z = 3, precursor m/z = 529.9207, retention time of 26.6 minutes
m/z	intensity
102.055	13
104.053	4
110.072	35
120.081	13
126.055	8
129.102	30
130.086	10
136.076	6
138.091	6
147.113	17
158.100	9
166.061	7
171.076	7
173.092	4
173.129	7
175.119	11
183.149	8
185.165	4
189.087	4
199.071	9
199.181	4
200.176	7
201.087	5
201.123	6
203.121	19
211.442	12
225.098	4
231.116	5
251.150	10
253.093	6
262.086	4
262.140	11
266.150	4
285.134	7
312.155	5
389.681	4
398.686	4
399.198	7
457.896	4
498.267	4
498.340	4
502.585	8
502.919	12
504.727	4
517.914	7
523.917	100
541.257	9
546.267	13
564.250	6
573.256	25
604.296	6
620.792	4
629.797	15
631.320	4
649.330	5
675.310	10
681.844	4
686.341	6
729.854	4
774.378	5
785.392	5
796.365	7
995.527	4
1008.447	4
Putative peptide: ESIIHSM[Oxidation]VEFHDK
Assignment confidence: 99%
PTMs: oxidation on M7
Formula: C69H106N18O23S
Calculated mass: 1586.7399 Da
Backbone bonds with an ion: 11 of 12
Taxon: Bacillus subtilis
Annotation: 523.92 p-H2O 3+, 110.07 immonium H, 129.10 y1-H2O, 573.26 y9 2+, 147.11 y1, 629.80 y10 2+, 120.08 immonium F, 102.06 a1, 546.27 y4, 262.14 y2, 251.15 IH internal, 675.31 y5, 130.09 y1-NH3, 199.07 b2-H2O, 541.26 y9-CH4SO 2+, 399.20 y3, 285.13 FH internal, 796.37 b7-H2O, 173.13 SI-CO internal, 253.09 HD internal, 686.34 y11 2+, 564.25 y9-H2O 2+, 201.12 SI internal, 649.33 b6-H2O, 774.38 y6, 312.16 b3-H2O, 620.79 y10-H2O 2+, 457.90 y11 3+, 729.85 y12 2+, 225.10 HS internal, 1008.45 y8, 189.09 a2, 398.69 b7-H2O 2+, 504.73 y8 2+, 104.05 immonium M

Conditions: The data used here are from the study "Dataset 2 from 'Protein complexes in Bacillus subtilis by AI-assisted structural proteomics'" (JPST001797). Source organism: Bacillus subtilis subsp. subtilis str. 168. Recorded for this sample: strain: 168; material: cell debris (insoluble fraction); treatment: in-cell crosslinking with DSSO; fraction: SCX 14. Digestion was done with trypsin. Acquired on Q Exactive HF.